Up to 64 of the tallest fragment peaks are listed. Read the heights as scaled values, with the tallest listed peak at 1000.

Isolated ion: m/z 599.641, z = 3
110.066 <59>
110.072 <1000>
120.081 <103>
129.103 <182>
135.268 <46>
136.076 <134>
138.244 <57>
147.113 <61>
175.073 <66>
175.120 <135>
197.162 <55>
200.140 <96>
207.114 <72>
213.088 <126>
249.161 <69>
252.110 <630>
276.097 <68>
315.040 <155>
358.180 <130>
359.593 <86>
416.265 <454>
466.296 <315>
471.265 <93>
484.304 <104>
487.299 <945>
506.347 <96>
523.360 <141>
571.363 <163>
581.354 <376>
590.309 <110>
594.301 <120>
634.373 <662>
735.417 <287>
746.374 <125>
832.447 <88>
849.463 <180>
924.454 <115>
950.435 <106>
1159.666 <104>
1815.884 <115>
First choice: HNIKDPDQNTFAGLAR [high]
Modifications: none
Chemical formula: C77H121N25O25
Theoretical neutral mass: 1795.8965 Da
Backbone bonds with an ion: 7 of 15
Source protein: Toll-like receptor 5 (TLR5, O60602)
Location: 272-287
Protein's organism: Homo sapiens
Observed mass: 1795.901 Da
Identified fragments:
immonium H	110.072
immonium F	120.081
y1	175.120
int(DP)	213.088
b2	252.110
y4	416.265
y5	487.299
b5-H2O	590.309
y6	634.373
y7	735.417
y8-NH3	832.447
y8	849.463

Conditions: organism=Homo sapiens. MS2 fragmentation method: HCD.